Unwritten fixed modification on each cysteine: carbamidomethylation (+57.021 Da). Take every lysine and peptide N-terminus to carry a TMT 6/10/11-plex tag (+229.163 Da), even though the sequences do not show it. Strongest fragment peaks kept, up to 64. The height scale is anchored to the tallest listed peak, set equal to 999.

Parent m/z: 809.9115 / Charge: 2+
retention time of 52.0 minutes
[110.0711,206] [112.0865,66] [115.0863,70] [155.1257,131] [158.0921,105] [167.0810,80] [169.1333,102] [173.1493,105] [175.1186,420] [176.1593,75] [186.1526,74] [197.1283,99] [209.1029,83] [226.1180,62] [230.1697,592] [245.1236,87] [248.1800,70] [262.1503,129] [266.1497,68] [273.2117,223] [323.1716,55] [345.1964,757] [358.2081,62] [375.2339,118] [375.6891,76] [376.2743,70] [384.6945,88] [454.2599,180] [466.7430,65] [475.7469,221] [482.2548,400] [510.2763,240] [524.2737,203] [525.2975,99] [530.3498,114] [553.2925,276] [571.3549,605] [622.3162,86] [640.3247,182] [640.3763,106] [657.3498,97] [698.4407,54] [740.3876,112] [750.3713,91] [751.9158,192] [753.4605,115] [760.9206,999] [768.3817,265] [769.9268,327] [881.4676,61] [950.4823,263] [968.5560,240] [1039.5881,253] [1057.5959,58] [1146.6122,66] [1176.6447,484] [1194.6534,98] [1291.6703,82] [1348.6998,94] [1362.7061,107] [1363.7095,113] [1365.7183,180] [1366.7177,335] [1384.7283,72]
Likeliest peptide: DHASQLS(ph)PVLSR 0.99
Formula: C63[13C]4H113N19[15N]O24P; Calculated monoisotopic mass: 1617.8079 Da; Intensity explained: 70%; Cleavages seen: 10 of 11; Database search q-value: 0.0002; Source protein: Zinc finger CCCH domain-containing protein 3 (ZC3H3, Q8IXZ2)
Peak assignments:
ion	m/z
H immonium	110.07
R-NH3 immonium	112.09
y1-NH3	158.09
internal-PV-CO	169.13
y1	175.12
internal-PV	197.13
internal-HA	209.10
cleaved tag	230.17
y2-NH3	245.12
y2	262.15
b1	345.20
y3-NH3	358.21
y3	375.23
a2	454.26
b7-H3PO4^2	475.75
b2	482.25
b8-H3PO4^2	524.27
a3	525.30
b3	553.29
y5	571.35
b4-H2O	622.32
b4	640.32
y6-H3PO4	640.38
a5	740.39
b5-H2O	750.37
y7-H3PO4	753.46
p-H3PO4^2	760.92
b5	768.38
b6	881.47
b7-H3PO4	950.48
y9-H3PO4	968.56
y10-H3PO4	1039.59
b9-H3PO4	1146.61
y11-H3PO4	1176.64

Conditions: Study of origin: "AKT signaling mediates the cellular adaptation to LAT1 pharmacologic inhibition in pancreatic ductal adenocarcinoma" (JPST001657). Sample source (organism): Homo sapiens. The protease here was trypsin. The instrument in this experiment was Q Exactive.